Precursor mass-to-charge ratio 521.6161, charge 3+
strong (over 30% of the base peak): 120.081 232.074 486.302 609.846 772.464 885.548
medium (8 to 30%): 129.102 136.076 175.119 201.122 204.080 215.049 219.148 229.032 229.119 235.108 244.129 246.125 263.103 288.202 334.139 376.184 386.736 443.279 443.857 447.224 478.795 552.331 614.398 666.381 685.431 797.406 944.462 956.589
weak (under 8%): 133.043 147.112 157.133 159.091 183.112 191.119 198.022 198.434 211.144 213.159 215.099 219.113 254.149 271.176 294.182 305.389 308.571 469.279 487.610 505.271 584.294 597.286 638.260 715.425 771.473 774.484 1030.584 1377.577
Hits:
  AC(+57.02)IDFAISAKPLTR, probability 98%
Modified residues: carbamidomethylation on C2
Chemical formula: C69H115N19O20S
Bonds covered: 10 of 13
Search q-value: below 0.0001
Measured neutral mass: 1561.826 Da
Fragment matches: 120.081 is imm F, 133.043 is imm C(cam), 175.119 is y1, 183.112 is IS-H2O internal, 191.119 is FA-CO internal, 201.122 is IS internal, 204.080 is a2, 211.144 is PL internal, 219.113 is FA internal, 229.119 is ID internal, 232.074 is b2, 235.108 is DF-CO internal, 263.103 is DF internal, 334.139 is DFA internal, 376.184 is IDF internal, 386.736 is y7²⁺, 443.279 is y8²⁺, 447.224 is IDFA internal, 469.279 is y4-NH3, 478.795 is y9²⁺, 486.302 is y4, 552.331 is y10²⁺, 609.846 is y11²⁺, 614.398 is y5, 666.381 is y12²⁺, 685.431 is y6, 772.464 is y7, 885.548 is y8, 956.589 is y9

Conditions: Source organism: Homo sapiens. The proteins were cleaved with trypsin. Instrument used: Orbitrap Eclipse. Fragmentation used: HCD.